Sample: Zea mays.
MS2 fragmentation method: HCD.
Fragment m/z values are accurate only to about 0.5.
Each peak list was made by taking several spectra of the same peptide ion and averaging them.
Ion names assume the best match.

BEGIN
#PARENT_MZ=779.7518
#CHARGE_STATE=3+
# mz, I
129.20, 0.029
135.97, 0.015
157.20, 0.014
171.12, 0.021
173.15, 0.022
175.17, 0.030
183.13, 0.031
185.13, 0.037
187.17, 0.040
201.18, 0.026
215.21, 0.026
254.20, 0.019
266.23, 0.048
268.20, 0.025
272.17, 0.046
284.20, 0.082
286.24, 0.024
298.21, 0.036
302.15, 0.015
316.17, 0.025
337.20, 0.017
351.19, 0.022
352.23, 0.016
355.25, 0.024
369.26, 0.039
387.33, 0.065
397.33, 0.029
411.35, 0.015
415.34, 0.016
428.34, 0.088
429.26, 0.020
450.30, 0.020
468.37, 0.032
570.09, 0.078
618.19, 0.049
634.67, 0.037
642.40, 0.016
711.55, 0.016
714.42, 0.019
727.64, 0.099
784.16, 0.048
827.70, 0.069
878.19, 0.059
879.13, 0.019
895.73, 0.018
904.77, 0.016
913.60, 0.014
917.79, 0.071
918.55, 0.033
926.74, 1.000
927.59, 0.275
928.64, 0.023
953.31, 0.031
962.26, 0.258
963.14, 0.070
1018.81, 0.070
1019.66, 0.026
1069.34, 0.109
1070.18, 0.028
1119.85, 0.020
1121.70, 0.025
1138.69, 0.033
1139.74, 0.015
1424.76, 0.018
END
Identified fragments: [(173.15, "a2"), (175.17, "y1"), (183.13, "b2-18"), (201.18, "b2"), (272.17, "y2"), (284.20, "b3-18"), (387.33, "a4"), (397.33, "b4-18"), (415.34, "b4"), (428.34, "y3"), (429.26, "y3 13C"), (468.37, "b5-18"), (570.09, "y10^2+"), (618.19, "y17^3+"), (634.67, "y11^2+"), (727.64, "y13^2+"), (784.16, "y14^2+"), (827.70, "y15^2+"), (878.19, "y16^2+"), (926.74, "y17^2+"), (962.26, "y18^2+"), (1018.81, "y19^2+"), (1069.34, "y20^2+"), (1121.70, "y10-17"), (1138.69, "y10"), (1139.74, "y10 13C"), (1424.76, "b14")]
Plausible peptides:
* VTTLAPTSLGEEPQATVVDRPR [99%]
Modified residues: none
Calculated mass: 2336.2336 Da
Share of listed intensity explained: 67%
Cleavages seen: 14 of 21